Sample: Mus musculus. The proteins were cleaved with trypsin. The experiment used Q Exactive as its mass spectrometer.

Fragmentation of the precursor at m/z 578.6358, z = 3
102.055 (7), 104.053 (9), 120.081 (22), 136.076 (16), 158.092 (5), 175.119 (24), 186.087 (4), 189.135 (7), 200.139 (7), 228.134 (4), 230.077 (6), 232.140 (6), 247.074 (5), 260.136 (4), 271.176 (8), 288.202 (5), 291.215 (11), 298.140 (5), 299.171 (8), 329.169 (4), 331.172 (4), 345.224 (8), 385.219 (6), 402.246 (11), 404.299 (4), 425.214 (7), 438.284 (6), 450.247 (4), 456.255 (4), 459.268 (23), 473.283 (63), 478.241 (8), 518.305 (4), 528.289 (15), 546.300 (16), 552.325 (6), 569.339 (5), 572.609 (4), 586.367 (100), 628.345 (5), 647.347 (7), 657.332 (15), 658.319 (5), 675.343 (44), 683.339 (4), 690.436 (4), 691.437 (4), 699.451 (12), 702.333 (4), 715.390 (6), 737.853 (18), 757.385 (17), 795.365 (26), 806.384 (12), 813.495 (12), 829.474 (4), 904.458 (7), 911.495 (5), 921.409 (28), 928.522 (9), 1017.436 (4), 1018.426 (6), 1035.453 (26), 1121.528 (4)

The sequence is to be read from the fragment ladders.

Taking the precursor at m/z 578.6358 with its charge of 3+, we get a neutral mass of 1732.886 Da.

The y series goes from the C-terminus, and its starting value is water plus a proton (19.018):
y1 175.119: +156.101 = R
y2 288.202: +113.083 = L/I
y3 402.246: +114.044 = N
y4 473.283: +71.037 = A
y5 586.367: +113.084 = L/I
y6 699.451: +113.084 = L/I
y7 813.495: +114.044 = N
y8 928.522: +115.027 = D
Taking the last y ion from MH+ leaves 805.37 = a gap, not read here

b ladder from the N-terminus, baseline proton = 1.007:
b1 232.140: +231.133 = S with the terminal +144.10
b2 345.224: +113.084 = L/I
b3 459.268: +114.044 = N
b4 546.300: +87.032 = S
b5 675.343: +129.043 = E
b6 806.384: +131.041 = M
b7 921.409: +115.025 = D
b8 1035.453: +114.044 = N

The matched peptide reads [+144.1021]-SLNSEMDNILANLR and has a calculated mass of 1732.890 Da. The mass differences alone cannot distinguish L from I.

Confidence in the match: near certain, 99%
Peaks accounted for: y5 586.37; y4 473.28; b5 675.34; b7 921.41; b8 1035.45; y1 175.12; b3 459.27; b4 546.30; b4-H2O 528.29; b5-H2O 657.33; y7 813.50; y6 699.45; b6 806.38; y3 402.25; imm. M 104.05; y8 928.52; internal LAN 299.17; b2 345.22; y2-NH3 271.18; a5 647.35; internal LN-CO 200.14; imm. E 102.06; internal DN 230.08; b1 232.14; b8-NH3 1018.43; y3-NH3 385.22; internal MD 247.07; y8-NH3 911.50; y2 288.20; b5-NH3 658.32; y5-NH3 569.34; y1-NH3 158.09; internal AN 186.09; y4-NH3 456.26; b8-H2O 1017.44; internal LN 228.13; a4 518.31